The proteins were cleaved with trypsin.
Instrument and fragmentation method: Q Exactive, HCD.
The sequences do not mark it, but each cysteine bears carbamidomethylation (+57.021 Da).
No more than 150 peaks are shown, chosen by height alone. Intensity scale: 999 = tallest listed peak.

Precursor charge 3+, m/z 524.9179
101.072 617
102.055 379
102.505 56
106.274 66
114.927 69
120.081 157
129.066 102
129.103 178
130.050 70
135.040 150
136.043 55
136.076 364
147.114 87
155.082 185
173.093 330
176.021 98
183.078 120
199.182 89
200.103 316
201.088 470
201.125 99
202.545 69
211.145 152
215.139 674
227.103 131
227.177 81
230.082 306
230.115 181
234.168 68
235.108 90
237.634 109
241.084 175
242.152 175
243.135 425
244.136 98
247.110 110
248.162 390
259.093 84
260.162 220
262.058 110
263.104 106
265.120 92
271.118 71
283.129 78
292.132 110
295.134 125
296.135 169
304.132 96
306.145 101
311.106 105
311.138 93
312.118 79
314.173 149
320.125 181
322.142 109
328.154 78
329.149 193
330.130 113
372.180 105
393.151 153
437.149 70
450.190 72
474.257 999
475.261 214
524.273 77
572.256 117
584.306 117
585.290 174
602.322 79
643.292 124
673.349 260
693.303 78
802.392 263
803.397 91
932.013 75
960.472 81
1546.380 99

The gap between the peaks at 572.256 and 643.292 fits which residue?
Gap 71.036: alanine (A), residue mass 71.037.

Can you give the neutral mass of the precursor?
In daltons, 1571.732, from (m/z − 1.00728) × 3.

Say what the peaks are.
mz,ion
147.114,y1 +K
248.162,y2 +T
474.257,y4 +PE
237.634,y4++
602.322,y5 +Q
673.349,y6 +A
802.392,y7 +E
201.088,b2 +AE
314.173,b3 +I
572.256,b5 +EE
643.292,b6 +A
129.103,y1-H2O
584.306,y5-H2O
585.290,y5-NH3
183.078,b2-H2O
173.093,a2
311.138,internal EAQ-H2O
312.118,internal EEA-H2O
328.154,internal PET
329.149,internal EAQ
330.130,internal EEA
372.180,internal EIE
101.072,imm Q
102.055,imm E
475.261,y4 M+1
803.397,y7 M+1

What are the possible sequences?
AEIEEAQEAQPETK
Chance of being right: 99%

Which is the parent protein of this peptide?
Anamorsin homolog (Mp_5g14280, A0AAF6BI97), residues 271 to 284.